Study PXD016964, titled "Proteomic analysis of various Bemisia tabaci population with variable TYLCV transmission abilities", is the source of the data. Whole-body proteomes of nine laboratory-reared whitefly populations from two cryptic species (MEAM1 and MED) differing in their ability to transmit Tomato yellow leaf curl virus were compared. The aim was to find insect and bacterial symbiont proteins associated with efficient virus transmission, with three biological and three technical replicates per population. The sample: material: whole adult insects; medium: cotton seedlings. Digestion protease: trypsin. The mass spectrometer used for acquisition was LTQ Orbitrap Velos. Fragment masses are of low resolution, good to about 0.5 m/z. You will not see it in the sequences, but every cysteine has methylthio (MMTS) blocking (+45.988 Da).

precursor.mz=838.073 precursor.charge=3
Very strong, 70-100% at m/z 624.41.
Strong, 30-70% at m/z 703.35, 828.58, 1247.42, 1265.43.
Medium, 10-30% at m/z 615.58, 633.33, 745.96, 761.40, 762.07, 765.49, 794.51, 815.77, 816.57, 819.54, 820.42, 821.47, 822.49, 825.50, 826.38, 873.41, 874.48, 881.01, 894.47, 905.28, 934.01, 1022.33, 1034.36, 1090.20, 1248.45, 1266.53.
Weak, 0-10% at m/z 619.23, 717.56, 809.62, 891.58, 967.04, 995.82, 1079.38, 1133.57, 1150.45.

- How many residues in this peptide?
  Length: 23 residues.

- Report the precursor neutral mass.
  2511.197 Da; that is (m/z − 1.00728) times 3.

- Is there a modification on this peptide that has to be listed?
  No.

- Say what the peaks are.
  {"y7": 703.35, "y9": 873.41, "y11": 1150.45, "y12": 1247.42, "y12++": 624.41, "y13++": 717.56, "b7": 765.49, "b8": 894.47, "b10": 1079.38, "b11": 1265.43, "b11++": 633.33, "b14++": 820.42, "b16++": 905.28, "b17++": 934.01, "b19++": 1034.36, "y14++ or b13++": 745.96, "y10 or b9": 1022.33, "y12 13C": 1248.45, "b11 13C": 1266.53}

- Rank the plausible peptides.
  - TNHIISVEQGWPQCGIGAEISAR [confident, 99%]

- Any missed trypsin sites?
  No.

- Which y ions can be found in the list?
  y7, y9, y11, y12 and y13.